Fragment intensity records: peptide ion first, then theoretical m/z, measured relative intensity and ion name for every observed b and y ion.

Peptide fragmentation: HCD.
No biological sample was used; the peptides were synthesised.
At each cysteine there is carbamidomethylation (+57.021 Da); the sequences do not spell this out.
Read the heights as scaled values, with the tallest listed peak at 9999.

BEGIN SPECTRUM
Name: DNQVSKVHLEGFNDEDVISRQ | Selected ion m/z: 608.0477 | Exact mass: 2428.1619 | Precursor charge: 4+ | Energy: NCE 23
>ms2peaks
mass=147.076;height=1402 = y1
mass=230.077;height=296 = b2
mass=252.150;height=1166 = y4²⁺
mass=301.685;height=951 = y5²⁺
mass=303.178;height=393 = y2
mass=358.136;height=438 = b3
mass=359.198;height=227 = y6²⁺
mass=390.210;height=5995 = y3
mass=457.204;height=408 = b4
mass=490.244;height=163 = b13³⁺
mass=503.294;height=9613 = y4
mass=528.586;height=800 = b14³⁺
mass=571.601;height=417 = b15³⁺
mass=575.796;height=302 = b10²⁺
mass=602.362;height=1811 = y5
mass=609.943;height=996 = b16³⁺
mass=677.841;height=892 = b12²⁺
mass=717.389;height=3049 = y6
mass=734.863;height=1974 = b13²⁺
mass=761.705;height=947 = b20³⁺
mass=771.400;height=145 = b7
mass=792.376;height=4477 = b14²⁺
mass=846.432;height=181 = y7
mass=856.897;height=1595 = b15²⁺
mass=914.411;height=9999 = b16²⁺
mass=963.945;height=2049 = b17²⁺
mass=1021.543;height=129 = b9
mass=1150.585;height=83 = b10
END SPECTRUM

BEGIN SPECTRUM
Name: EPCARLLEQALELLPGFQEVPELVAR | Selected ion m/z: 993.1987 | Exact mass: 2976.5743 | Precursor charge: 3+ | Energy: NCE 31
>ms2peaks
mass=175.119;height=696 = y1
mass=227.103;height=177 = b2
mass=246.156;height=464 = y2
mass=342.706;height=162 = y6²⁺
mass=345.224;height=313 = y3
mass=420.723;height=127 = b7²⁺
mass=458.309;height=548 = y4
mass=485.245;height=785 = b8²⁺
mass=584.793;height=604 = b10²⁺
mass=641.335;height=6020 = b11²⁺
mass=671.362;height=6161 = y12²⁺
mass=684.404;height=5371 = y6
mass=705.856;height=548 = b12²⁺
mass=727.356;height=273 = b6
mass=727.904;height=965 = y13²⁺
mass=762.398;height=992 = b13²⁺
mass=783.472;height=1727 = y7
mass=840.440;height=708 = b7
mass=912.515;height=1937 = y8
mass=969.482;height=271 = b8
mass=1040.573;height=1731 = y9
mass=1097.541;height=161 = b9
mass=1168.578;height=186 = b10
mass=1187.642;height=717 = y10
mass=1244.663;height=1406 = y11
mass=1281.662;height=1832 = b11
mass=1341.716;height=9999 = y12
mass=1366.720;height=198 = b24²⁺
mass=1454.800;height=646 = y13
mass=1523.789;height=1908 = b13
mass=1636.873;height=2178 = b14
END SPECTRUM

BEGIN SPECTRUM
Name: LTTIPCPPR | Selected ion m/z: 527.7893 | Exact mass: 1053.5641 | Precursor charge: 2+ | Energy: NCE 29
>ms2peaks
mass=175.119;height=506 = y1
mass=215.139;height=1415 = b2
mass=313.658;height=2220 = y5²⁺
mass=316.187;height=654 = b3
mass=369.224;height=560 = y3
mass=626.308;height=9999 = y5
mass=739.392;height=608 = y6
mass=840.440;height=2206 = y7
mass=941.487;height=271 = y8
END SPECTRUM

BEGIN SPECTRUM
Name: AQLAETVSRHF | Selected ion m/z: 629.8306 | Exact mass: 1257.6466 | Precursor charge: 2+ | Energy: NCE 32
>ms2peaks
mass=166.086;height=4292 = y1
mass=200.103;height=9999 = b2
mass=303.145;height=1234 = y2
mass=313.187;height=3457 = b3
mass=530.283;height=952 = y9²⁺
mass=546.278;height=1996 = y4
mass=645.347;height=2136 = y5
mass=746.394;height=4663 = y6
mass=875.437;height=6030 = y7
mass=946.474;height=8207 = y8
mass=1059.558;height=6225 = y9
END SPECTRUM

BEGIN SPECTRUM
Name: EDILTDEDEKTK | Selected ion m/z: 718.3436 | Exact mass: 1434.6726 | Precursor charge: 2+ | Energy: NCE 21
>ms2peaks
mass=147.113;height=660 = y1
mass=245.077;height=2986 = b2
mass=248.160;height=1038 = y2
mass=358.161;height=5195 = b3
mass=376.255;height=1316 = y3
mass=471.245;height=2169 = b4
mass=505.298;height=1120 = y4
mass=539.767;height=1029 = y9²⁺
mass=572.293;height=1202 = b5
mass=596.309;height=7055 = y10²⁺
mass=620.325;height=980 = y5
mass=653.822;height=1143 = y11²⁺
mass=687.320;height=1019 = b6
mass=749.368;height=2209 = y6
mass=864.395;height=3845 = y7
mass=931.389;height=611 = b8
mass=965.442;height=9999 = y8
mass=1078.526;height=5136 = y9
mass=1188.527;height=298 = b10
mass=1289.574;height=326 = b11
END SPECTRUM